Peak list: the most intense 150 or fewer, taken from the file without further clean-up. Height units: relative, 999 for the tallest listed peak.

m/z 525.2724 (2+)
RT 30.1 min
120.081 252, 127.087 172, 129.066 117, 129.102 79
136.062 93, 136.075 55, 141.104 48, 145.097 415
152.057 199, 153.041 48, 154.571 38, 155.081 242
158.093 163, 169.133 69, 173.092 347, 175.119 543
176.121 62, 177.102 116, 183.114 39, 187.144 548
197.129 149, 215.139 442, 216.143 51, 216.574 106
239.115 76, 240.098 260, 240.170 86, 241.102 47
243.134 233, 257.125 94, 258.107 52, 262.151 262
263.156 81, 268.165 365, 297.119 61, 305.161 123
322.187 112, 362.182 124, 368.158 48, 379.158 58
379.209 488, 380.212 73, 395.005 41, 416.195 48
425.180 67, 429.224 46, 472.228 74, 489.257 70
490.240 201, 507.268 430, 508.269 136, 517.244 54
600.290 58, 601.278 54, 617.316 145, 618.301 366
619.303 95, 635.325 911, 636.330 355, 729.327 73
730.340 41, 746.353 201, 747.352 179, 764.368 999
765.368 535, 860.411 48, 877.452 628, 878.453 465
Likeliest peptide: ATLEQQGFR (99%)
Modified residues: none
Formula: C45H72N14O15
Precursor mass error: +0.1 ppm
Intensity explained: 81%
Cleavages seen: 7 of 8
Protein: Pantothenate synthetase (panC, B4EUD2)
Protein positions: 231-239
Protein's organism: Proteus mirabilis
Neutral mass: 1048.530 Da
Interpreted peaks: y1 (175.119), y2 (322.187), y3 (379.209), y4 (507.268), y5 (635.325), y6 (764.368), y7 (877.452), b2 (173.092), y1-NH3 (158.093), y2-NH3 (305.161), y3-NH3 (362.182), y4-H2O (489.257), y4-NH3 (490.240), y5-NH3 (618.301), y6-H2O (746.353), b2-H2O (155.081), b3-H2O (268.165), a2 (145.097), internal TL-CO (187.144), internal TL-H2O (197.129), internal TL (215.139), internal EQ-H2O (240.098), internal LE (243.134), internal QQ (257.125), internal EQ (258.107), immonium F (120.081), y1 isotope (176.121), internal TL isotope (216.143), internal EQ-H2O isotope (241.102), y3 isotope (380.212), y4 isotope (508.269), y5-NH3 isotope (619.303), y5 isotope (636.330), y6-H2O isotope (747.352), y6 isotope (765.368), y7 isotope (878.453)

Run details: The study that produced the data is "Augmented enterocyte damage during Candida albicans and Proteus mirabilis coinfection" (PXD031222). The study's record names Candida albicans and Proteus mirabilis HI4320. Experimental condition: strain: HI4320; medium: KBM cell culture medium; treatment: none (unconditioned medium); time: 5 h. Protein cleavage by trypsin. The spectra were recorded on Q Exactive HF.